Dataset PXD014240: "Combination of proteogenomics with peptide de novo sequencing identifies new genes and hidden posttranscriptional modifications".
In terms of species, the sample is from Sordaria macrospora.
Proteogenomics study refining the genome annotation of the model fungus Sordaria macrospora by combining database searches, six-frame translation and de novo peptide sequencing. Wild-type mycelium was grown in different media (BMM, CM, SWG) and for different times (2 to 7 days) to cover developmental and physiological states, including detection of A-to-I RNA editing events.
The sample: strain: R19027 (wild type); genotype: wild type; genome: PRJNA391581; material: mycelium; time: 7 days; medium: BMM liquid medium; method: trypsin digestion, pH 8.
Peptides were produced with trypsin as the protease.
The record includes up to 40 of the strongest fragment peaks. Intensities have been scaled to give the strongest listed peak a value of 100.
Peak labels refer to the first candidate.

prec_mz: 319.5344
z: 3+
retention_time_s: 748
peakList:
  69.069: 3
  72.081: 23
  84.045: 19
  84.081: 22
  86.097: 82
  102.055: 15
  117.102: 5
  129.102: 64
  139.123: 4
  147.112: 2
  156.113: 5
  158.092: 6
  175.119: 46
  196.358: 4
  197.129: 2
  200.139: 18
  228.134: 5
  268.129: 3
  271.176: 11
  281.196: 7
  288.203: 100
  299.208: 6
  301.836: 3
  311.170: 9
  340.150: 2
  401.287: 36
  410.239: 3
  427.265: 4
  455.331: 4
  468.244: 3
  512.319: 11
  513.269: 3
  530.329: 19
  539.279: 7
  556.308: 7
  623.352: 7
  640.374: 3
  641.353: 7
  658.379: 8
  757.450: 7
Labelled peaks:
72.081 → immonium V
84.045 → immonium E-H2O
84.081 → immonium K-NH3
86.097 → immonium L/I
102.055 → immonium E
158.092 → y1-NH3
175.119 → y1
200.139 → b2
228.134 → VQ internal
271.176 → y2-NH3
281.196 → b3-H2O
288.203 → y2
299.208 → b3
401.287 → y3
410.239 → b4-NH3
427.265 → b4
512.319 → y4-H2O
530.329 → y4
539.279 → b5-NH3
556.308 → b5
640.374 → y5-H2O
757.450 → y6
Suggested sequence: AKVQEILR
ID confidence: 99%
Modified residues: none | Calculated mass: 955.5815 Da | Explained intensity: 77% | Bonds covered: 6 of 7 | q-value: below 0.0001 | Protein's organism: Sordaria macrospora | Precursor neutral mass: 955.581 Da